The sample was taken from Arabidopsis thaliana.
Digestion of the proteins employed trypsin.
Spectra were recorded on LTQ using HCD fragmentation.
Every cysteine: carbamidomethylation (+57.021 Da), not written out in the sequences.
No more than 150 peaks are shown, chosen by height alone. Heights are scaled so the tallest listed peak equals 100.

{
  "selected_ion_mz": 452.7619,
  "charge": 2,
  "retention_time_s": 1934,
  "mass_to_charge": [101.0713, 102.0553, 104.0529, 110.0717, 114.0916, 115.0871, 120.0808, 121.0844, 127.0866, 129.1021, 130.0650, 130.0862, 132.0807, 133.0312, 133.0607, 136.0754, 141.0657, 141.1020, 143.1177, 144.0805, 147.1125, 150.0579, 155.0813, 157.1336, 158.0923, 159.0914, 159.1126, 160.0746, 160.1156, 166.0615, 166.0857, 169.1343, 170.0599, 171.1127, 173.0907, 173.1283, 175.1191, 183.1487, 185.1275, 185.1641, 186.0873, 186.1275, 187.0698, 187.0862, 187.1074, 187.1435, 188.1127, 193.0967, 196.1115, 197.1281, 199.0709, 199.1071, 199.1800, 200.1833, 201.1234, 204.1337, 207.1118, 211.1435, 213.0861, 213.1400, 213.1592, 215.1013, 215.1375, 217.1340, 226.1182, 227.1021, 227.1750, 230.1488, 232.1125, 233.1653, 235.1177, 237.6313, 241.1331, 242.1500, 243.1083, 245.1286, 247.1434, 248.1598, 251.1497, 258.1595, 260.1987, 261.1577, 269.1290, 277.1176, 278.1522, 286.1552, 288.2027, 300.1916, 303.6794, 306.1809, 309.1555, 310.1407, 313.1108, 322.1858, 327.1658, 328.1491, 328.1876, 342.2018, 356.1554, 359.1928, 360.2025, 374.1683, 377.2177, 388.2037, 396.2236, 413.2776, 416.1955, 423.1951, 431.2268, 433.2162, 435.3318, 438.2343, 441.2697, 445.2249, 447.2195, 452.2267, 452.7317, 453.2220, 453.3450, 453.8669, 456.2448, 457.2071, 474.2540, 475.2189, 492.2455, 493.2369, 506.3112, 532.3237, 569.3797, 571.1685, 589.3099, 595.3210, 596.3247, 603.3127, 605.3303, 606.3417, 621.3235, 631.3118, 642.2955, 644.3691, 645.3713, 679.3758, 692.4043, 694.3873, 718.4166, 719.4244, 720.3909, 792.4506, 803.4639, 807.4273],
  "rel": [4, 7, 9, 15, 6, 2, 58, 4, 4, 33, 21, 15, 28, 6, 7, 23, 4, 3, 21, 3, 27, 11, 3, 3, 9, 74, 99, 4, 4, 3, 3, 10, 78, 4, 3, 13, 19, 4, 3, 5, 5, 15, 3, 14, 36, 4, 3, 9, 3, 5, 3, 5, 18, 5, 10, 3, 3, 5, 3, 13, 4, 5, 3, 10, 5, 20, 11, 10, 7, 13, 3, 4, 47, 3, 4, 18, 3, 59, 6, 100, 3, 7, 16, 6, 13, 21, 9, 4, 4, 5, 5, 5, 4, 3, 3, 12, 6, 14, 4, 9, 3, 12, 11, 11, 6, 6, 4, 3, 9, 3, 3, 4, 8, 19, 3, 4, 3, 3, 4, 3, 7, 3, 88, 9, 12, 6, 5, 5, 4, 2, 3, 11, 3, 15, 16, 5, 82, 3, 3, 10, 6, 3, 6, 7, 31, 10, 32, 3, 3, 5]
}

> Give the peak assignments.
y1 147.1125
y2 278.1522
y3 377.2177
y4 492.2455
y5 605.3303
y6 718.4166
b2 187.1074
b3 300.1916
b4 413.2776
y1-H2O 129.1021
y1-NH3 130.0862
y4-NH3 475.2189
a2 159.1126
immonium M 104.0529
a2 M+1 160.1156
b2 M+1 188.1127
y6 M+1 719.4244

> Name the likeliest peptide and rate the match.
{"SVIIDVMK": "99%"}

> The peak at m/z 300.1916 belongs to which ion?
The m/z 300.1916 peak is b3, meaning the first 3 residues (SVI), charge 1+.